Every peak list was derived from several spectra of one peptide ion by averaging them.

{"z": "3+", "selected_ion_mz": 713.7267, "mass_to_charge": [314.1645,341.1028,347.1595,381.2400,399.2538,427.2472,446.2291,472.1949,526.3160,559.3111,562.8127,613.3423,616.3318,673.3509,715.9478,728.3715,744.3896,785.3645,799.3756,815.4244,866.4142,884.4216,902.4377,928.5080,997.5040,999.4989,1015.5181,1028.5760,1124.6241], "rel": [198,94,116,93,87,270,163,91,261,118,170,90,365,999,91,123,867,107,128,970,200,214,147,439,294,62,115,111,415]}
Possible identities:
  VVDLVSDSSIPVIAAGGIVDGR (confidence 99%)
Elemental formula: C93H159N25O32
Monoisotopic mass: 2138.1583 Da
Explained intensity: 75%
Residues the ladder does not order: V1-D3, P11-V12, I13-A14, D20-R22
Explained peaks:
ion	m/z
y7	673.3509
y8	744.3896
y10	928.5080
y12	1124.6241
y6	616.3318
b10-H2O	997.5040
b4	427.2472
b5	526.3160
b9-H2O	884.4216
b3	314.1645
y12^2	562.8127
y4	446.2291
b9	902.4377
b7	728.3715
y5	559.3111
y3	347.1595
b10	1015.5181
int. PVIA	381.2400
b6	613.3423
a4	399.2538

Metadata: The sample originates from Zea mays. Precursors were fragmented using CID.